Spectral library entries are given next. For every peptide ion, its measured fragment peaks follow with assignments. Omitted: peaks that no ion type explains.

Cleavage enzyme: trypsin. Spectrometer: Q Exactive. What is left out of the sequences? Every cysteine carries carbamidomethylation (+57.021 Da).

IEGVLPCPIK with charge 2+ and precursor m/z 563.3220
102.06	165	imm. E
129.10	449	y1-H2O+
130.09	149	y1-NH3+
147.11	329	y1+
215.14	681	a2+
243.13	398	b2+
260.20	62	y2+
286.14	156	int EGV
300.16	292	b3+
339.24	59	y3-H2O+
357.25	999	y3+
371.17	107	int LPC
468.23	125	int LPCP
517.28	204	y4+
614.33	959	y5+
727.42	393	y6+
883.51	561	y8+
1012.54	115	y9+
Assignment confidence: firm, 99%

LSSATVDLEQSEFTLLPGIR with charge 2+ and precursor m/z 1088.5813
155.08	21	int PG
173.13	27	a2+
175.12	61	y1+
183.11	15	b2-H2O+
201.12	83	b2+
228.10	19	int SSA-H2O
229.12	40	int DL
242.11	51	int SAT-H2O
246.11	15	int SSA
260.12	29	int SAT
268.17	32	int LPG
270.15	53	b3-H2O+
316.15	56	int TVD
341.18	62	b4-H2O+
345.23	18	y3+
347.16	24	int SSAT
358.16	21	int DLE
425.25	79	y4-NH3+
442.23	76	b5-H2O+
442.28	999	y4+
541.30	53	b6-H2O+
555.36	337	y5+
656.33	19	b7-H2O+
668.45	116	y6+
674.34	52	b7+
769.42	19	b8-H2O+
769.49	176	y7+
916.46	19	b9+
916.56	269	y8+
1045.61	191	y9+
1132.64	457	y10+
1242.69	57	y11-H2O+
1243.67	164	y11-NH3+
1260.70	468	y11+
1371.72	47	y12-H2O+
1372.72	51	y12-NH3+
1389.74	733	y12+
1502.82	433	y13+
1600.82	67	y14-NH3+
1617.85	937	y14+
1716.92	292	y15+
1817.96	144	y16+
Assignment confidence: firm, 99%